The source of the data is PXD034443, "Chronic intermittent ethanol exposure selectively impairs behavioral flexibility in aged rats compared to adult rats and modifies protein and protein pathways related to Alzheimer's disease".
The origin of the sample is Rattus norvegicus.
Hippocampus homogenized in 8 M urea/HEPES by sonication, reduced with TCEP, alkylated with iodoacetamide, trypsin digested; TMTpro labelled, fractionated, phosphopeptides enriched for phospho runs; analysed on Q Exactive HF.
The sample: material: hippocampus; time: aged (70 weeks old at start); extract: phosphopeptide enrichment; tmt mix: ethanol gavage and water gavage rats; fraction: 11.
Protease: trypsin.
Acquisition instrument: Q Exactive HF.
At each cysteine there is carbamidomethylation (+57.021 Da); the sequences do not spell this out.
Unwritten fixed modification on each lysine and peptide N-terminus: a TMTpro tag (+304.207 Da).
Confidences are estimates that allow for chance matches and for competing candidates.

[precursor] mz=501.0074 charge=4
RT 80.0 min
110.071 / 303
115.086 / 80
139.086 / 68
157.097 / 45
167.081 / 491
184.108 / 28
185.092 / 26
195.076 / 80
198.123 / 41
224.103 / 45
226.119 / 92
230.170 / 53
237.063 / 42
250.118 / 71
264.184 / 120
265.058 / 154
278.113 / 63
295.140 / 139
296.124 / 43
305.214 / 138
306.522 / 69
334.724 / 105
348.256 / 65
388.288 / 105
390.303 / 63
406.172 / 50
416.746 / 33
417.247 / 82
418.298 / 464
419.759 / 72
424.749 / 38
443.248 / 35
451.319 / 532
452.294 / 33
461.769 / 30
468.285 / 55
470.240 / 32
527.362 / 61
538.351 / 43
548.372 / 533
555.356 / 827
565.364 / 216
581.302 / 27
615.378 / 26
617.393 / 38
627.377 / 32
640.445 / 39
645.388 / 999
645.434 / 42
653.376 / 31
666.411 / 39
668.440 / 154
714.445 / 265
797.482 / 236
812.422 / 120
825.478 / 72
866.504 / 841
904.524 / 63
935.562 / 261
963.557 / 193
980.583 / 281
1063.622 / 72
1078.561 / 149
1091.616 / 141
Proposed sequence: LHLES[Phospho]PQPS[Phospho]PK
Estimated confidence: confident, 99%
Alternatives: n/a
PTMs: phosphorylation on S5 and phosphorylation on S9 | Monoisotopic mass: 2000.0030 Da | Mass error: -1.3 ppm | Share of listed intensity explained: 55% | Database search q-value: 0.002 | From protein: Cdc42 effector protein 2 (Cdc42ep2, Q5PQP4) | Order not shown by the fragments: S5-Q7, P8-S9
Annotated peaks:
866.504	b(5)-H3PO4
555.356	b(2)
548.372	y(2)
451.319	y(1)
418.298	b(1)
110.071	imm. H
714.445	y(4)-H3PO4
797.482	b(4)
963.557	b(6)-H3PO4
668.440	b(3)
265.058	S[Phospho]P internal
1091.616	b(7)-H3PO4
305.214	whole tag
812.422	y(4)
334.724	b(3)^2+
226.119	PQ internal
390.303	a(1)
527.362	a(2)
237.063	S[Phospho]P-CO internal
198.123	PQ-CO internal
640.445	a(3)
617.393	y(3)-H3PO4